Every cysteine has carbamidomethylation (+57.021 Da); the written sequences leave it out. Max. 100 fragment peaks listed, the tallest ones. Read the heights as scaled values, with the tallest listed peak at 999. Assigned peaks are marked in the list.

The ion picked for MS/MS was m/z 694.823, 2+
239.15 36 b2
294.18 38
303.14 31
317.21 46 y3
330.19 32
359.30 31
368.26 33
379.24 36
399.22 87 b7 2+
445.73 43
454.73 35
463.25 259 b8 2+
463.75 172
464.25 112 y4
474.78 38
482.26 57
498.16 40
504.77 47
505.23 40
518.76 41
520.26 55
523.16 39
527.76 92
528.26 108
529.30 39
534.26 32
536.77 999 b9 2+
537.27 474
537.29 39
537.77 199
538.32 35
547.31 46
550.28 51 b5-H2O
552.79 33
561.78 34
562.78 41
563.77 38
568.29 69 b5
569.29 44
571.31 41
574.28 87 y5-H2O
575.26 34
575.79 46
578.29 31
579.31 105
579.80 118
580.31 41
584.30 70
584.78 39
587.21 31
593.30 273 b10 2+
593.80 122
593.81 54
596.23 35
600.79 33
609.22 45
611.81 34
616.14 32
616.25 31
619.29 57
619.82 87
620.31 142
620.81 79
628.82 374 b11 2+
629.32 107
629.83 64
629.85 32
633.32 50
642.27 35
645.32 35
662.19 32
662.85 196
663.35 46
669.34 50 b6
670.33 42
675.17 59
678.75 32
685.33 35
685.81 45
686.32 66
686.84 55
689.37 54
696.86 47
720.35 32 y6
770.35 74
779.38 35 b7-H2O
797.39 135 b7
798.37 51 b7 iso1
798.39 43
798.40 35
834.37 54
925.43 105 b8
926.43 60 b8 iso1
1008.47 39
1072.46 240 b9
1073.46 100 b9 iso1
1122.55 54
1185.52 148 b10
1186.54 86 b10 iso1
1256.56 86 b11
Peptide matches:
1. THLDTTQQM(+15.99)IAN, probability 99%
Mods: oxidation on M9
Molecular formula: C56H93N17O22S
Theoretical neutral mass: 1387.6402 Da
Matched intensity: 43%
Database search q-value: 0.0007
Neutral mass: 1387.631 Da
Residues the ladder does not order: T1-H2, L3-T5

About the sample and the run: organism=Homo sapiens. Sample conditions: material: neural retina; clinical group: healthy (no visual impairment). For digestion, chymotrypsin was used. These spectra were measured on timsTOF Pro 2. MS2 resolution: low (0.5 m/z tolerance).